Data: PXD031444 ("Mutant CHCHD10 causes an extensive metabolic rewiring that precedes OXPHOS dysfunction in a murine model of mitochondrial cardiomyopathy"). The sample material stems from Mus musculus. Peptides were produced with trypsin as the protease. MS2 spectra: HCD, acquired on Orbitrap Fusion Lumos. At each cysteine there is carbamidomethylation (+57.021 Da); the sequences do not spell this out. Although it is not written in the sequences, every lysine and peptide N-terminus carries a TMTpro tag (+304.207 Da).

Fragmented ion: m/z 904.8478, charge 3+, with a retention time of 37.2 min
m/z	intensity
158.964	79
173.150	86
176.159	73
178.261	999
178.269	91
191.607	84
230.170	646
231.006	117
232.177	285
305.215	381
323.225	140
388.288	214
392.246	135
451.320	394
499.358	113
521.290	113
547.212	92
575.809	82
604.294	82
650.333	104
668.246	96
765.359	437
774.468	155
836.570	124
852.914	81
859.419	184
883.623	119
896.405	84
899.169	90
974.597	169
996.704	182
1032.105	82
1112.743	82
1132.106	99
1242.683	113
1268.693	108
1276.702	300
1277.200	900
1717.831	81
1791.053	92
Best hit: SEEDMKGSEDLKK 0.99
Calculated mass: 2711.5158 Da | Error: +2.1 ppm | Intensity explained: 29% | Backbone bonds with an ion: 8 of 12 | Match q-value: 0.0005 | Source protein: Myoglobin (Mb, P04247) | Location: 52-64 | Protein's organism: Mus musculus | Measured neutral mass: 2711.522 Da | Residues the ladder does not order: K6-D10
Assigned peaks: 765.359 b4, 451.320 y1, 305.215 cleaved tag, 996.704 y3, 974.597 y9^2, 392.246 b1, 883.623 y2, 521.290 b2, 650.333 b3, 899.169 precursor-NH3^3, 896.405 b5, 1032.105 y10^2